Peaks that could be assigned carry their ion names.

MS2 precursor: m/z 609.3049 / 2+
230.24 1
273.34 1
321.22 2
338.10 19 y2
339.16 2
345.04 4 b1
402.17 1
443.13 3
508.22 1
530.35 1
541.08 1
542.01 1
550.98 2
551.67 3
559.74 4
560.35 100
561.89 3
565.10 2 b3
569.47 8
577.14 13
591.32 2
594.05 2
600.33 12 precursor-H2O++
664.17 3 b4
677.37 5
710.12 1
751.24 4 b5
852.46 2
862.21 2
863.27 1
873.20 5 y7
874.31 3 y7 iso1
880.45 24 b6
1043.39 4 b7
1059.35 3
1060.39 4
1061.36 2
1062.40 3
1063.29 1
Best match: (tmt)-DYGVSEYR 99%
Error: +2.1 ppm; Bonds covered: 6 of 7; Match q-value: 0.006; Protein match: Solute carrier family 15 member 2 (Slc15a2, Q9ES07); Position in protein: 542-549; Precursor neutral mass: 1216.595 Da; Order taken from the database: Y2-G3

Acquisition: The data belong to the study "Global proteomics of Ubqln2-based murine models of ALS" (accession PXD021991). Species listed for the study: Homo sapiens and Mus musculus. The sample: material: hippocampus; tmt channels: Ubqln2 knockout and wild type littermates mixed; method: TMT10-plex SPS-MS3, Orbitrap Fusion; fraction: 7. The protein sample was treated with trypsin for digestion. How were the ions fragmented? By CID. Fragments were measured at unit resolution, so match them within 0.5 m/z.